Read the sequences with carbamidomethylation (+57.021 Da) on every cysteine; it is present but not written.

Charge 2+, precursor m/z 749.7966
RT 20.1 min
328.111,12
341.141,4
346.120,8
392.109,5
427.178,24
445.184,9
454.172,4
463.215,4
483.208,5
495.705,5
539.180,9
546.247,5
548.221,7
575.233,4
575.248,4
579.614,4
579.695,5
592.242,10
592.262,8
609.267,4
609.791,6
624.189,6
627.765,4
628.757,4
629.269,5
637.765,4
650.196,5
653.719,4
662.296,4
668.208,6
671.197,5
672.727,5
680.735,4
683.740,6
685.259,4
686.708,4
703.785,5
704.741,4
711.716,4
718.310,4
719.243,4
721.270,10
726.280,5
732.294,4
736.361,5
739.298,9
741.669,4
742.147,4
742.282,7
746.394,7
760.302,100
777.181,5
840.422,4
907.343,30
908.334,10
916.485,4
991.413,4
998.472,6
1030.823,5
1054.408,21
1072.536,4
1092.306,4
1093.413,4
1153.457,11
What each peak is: {"548.221": "y(4)", "760.302": "y(6)", "907.343": "y(7)", "454.172": "y(7)²⁺", "1054.408": "y(8)", "1153.457": "y(9)", "627.765": "y(10)²⁺", "346.120": "b(3)", "445.184": "b(4)", "592.262": "b(5)", "739.298": "b(6)", "742.282": "y(6)-H2O", "328.111": "b(3)-H2O", "427.178": "b(4)-H2O", "721.270": "b(6)-H2O", "463.215": "DTVF internal"}
Rank 1: EDTVFM[Oxidation]PDEDER
Confidence in the match: secure
Modifications: oxidation on M6
Molecular formula: C61H91N15O27S
Precursor error: -9.5 ppm
Share of listed intensity explained: 53%
Measured neutral mass: 1497.579 Da

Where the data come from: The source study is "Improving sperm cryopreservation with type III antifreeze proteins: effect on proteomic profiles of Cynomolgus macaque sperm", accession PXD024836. The sample: organism: Macaca fascicularis; material: sperm. Proteolysis was carried out with trypsin. Source instrument: timsTOF Pro.